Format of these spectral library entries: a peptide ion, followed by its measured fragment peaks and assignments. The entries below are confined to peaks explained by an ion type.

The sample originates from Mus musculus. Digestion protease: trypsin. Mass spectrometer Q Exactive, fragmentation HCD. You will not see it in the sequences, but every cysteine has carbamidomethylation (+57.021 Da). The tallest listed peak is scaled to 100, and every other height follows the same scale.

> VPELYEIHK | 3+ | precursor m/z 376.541
84.045 10 Imm-E-H2O
84.081 30 Imm-K-NH3
86.097 100 Imm-L/I
102.055 9 Imm-E
110.071 30 Imm-H
129.102 30 y1-H2O
130.086 17 y1-NH3
136.075 23 Imm-Y
147.112 24 y1
266.160 6 y2-H2O
284.170 12 y2
340.184 9 int PEL
397.255 6 y3
457.241 5 y7-H2O++
689.354 5 y5
802.435 4 y6
Reliability: secure

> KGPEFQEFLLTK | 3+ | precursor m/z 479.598
101.071 8 Imm-Q
102.055 10 Imm-E
116.070 3 y2-NH3++
120.080 100 Imm-F
129.102 15 y1-H2O
130.086 5 y1-NH3
147.112 13 y1
248.159 16 y2
284.122 5 int GPE
361.243 10 y3
412.217 12 b4
474.326 10 y4
559.285 9 b5
621.397 8 y5
670.319 4 b6-NH3
687.341 4 b6
750.443 7 y6
816.385 5 b7
Reliability: secure